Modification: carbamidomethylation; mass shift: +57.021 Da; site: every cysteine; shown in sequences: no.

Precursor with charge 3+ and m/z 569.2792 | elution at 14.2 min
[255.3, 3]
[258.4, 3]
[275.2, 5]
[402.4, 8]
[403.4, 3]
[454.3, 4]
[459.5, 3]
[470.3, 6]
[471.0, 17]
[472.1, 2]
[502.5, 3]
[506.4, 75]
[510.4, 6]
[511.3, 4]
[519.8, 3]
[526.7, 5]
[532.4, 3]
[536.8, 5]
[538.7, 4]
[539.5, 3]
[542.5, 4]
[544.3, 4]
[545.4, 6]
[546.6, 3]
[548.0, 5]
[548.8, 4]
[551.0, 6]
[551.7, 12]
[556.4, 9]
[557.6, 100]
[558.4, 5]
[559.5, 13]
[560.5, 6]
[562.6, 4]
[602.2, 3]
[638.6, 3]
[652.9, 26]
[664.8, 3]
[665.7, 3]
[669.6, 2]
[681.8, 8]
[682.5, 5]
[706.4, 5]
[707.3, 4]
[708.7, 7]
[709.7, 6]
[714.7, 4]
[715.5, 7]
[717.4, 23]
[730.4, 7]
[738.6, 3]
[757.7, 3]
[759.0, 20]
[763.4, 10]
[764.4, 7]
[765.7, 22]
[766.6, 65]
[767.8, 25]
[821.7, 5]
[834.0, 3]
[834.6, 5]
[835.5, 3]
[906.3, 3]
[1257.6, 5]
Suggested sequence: GNTETAITDGDVEGAKK [0.99]
PTMs: none
Formula: C69H116N20O30
Precursor mass error: -0.5 ppm
Cleavages seen: 6 of 16
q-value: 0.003
Protein match: ABC transporter substrate-binding protein (FXB42_09930, A0A5D0WKR7)
Location: 326-342
Termini: one end was not made by the enzyme
Matched peaks: 275.2 -> y2, 532.4 -> y5, 402.4 -> y8^2+, 510.4 -> y10^2+, 652.9 -> y13^2+, 717.4 -> y14^2+, 759.0 -> y15-H2O^2+, 506.4 -> y15-H2O^3+, 556.4 -> b6-H2O

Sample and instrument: Organisms in this study: Acetobacterium wieringae and Anaerotignum neopropionicum DSM 3847. Sample details: strain: Acetobacterium wieringae strain JM + Anaerotignum neopropionicum DSM 3847; material: cell pellet; treatment: carbon monoxide with 20 mM acetate; medium: basal medium with 1 mM formate, 0.1 g/L yeast extract, 20 mM acetate, CO/N2/CO2 (50:30:20) headspace; time: day 4; extract: SDS lysate, in-gel trypsin digest; fraction: gel slice 2. The digest was prepared with trypsin. Fragmentation was carried out by CID, with LTQ Orbitrap as the instrument. Fragment tolerance: 0.5 m/z.